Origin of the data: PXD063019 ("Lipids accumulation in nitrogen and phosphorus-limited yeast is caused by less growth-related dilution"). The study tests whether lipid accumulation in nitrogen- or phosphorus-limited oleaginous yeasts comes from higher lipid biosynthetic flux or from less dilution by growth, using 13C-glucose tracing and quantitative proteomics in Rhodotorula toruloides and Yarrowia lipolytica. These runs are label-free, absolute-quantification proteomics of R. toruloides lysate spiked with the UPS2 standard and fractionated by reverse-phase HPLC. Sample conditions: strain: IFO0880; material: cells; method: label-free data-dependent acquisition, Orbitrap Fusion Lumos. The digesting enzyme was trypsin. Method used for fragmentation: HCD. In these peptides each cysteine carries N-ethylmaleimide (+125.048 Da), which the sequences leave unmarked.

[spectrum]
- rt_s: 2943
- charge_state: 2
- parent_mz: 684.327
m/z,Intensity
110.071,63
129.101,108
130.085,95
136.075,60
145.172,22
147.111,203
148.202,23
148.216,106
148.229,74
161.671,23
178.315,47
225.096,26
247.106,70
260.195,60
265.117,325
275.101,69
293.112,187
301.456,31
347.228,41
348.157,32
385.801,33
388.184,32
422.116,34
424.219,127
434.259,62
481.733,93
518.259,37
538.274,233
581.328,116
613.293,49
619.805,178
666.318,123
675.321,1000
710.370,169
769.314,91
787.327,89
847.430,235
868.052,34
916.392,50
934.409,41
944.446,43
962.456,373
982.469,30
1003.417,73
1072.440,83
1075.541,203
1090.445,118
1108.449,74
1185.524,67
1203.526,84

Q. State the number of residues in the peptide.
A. Residues: 11.

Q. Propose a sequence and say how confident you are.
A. EYLDHEFSSLK
Confidence: 99%

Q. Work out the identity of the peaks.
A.
* 147.111 = y1
* 260.195 = y2
* 347.228 = y3
* 434.259 = y4
* 581.328 = y5
* 710.370 = y6
* 847.430 = y7
* 424.219 = y7 2+
* 962.456 = y8
* 481.733 = y8 2+
* 1075.541 = y9
* 538.274 = y9 2+
* 619.805 = y10 2+
* 293.112 = b2
* 787.327 = b6
* 1108.449 = b9
* 129.101 = y1-H2O
* 130.085 = y1-NH3
* 944.446 = y8-H2O
* 275.101 = b2-H2O
* 388.184 = b3-H2O
* 769.314 = b6-H2O
* 916.392 = b7-H2O
* 1003.417 = b8-H2O
* 1090.445 = b9-H2O
* 1203.526 = b10-H2O
* 265.117 = a2
* 675.321 = p-H2O 2+
* 110.071 = H immonium
* 136.075 = Y immonium

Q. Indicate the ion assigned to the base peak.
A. The peak at m/z 675.321 comes from p-H2O 2+, that is, the whole peptide after loss of water.